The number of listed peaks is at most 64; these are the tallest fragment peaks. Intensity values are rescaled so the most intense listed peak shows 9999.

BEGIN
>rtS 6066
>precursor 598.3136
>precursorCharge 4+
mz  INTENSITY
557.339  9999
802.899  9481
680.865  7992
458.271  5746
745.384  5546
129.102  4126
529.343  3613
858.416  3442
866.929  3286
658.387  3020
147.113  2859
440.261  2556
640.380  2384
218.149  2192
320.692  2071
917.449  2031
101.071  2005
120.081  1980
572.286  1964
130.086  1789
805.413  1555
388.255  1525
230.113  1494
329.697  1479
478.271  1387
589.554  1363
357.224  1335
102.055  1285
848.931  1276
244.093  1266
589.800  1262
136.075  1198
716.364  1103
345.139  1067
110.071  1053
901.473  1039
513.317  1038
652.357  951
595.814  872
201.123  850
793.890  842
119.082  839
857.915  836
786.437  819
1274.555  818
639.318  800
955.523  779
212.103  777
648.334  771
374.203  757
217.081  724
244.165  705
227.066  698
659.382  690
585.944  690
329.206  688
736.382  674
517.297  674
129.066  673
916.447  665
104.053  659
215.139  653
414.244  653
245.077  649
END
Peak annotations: 147.11 y1; 218.15 y2; 388.26 y4; 517.30 y5; 648.33 y6; 595.81 y11^2+; 652.36 y12^2+; 680.87 y13^2+; 745.38 y14^2+; 802.90 y15^2+; 866.93 y16^2+; 917.45 y17^2+; 716.36 y20^3+; 357.22 b3; 458.27 b4; 557.34 b5; 658.39 b6; 329.70 b6^2+; 786.44 b7; 901.47 b8; 129.10 y1-18; 130.09 y1-17; 201.12 y2-17; 736.38 y14-18^2+; 793.89 y15-18^2+; 857.92 y16-18^2+; 858.42 y16-17^2+; 440.26 b4-18; 640.38 b6-18; 320.69 b6-18^2+; 529.34 a5; 212.10 internal TQ-18; 215.14 internal IT; 217.08 internal DE-28; 227.07 internal DE-18; 230.11 internal TQ; 244.09 internal QD; 245.08 internal DE; 345.14 internal TQD; 101.07 imm Q; 102.06 imm E; 104.05 imm M
Top candidate: RSITVTQDEGIRPSTTMEGLAK
Confidence in the match: confident
Other candidates: n/a
Mods: none | Molecular formula: C99H172N30O36S | Error: -0.8 ppm | Explained intensity: 81% | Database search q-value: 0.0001 | Protein match: 3-ketoacyl-CoA thiolase, peroxisomal (ACAA1, P09110) | Protein positions: 238-259 | Taxon: Homo sapiens | Observed mass: 2389.225 Da | Order not shown by the fragments: R1-S2, R12-T16, G19-L20

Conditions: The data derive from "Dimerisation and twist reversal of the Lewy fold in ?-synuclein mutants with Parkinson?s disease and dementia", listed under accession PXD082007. Sample source (organism): Homo sapiens. Sample conditions: material: brain; extract: sarkosyl-insoluble fraction; method: label-free LC-MS/MS, Q Exactive Plus. The peptides come from proteins digested with trypsin. Fragmentation used: HCD.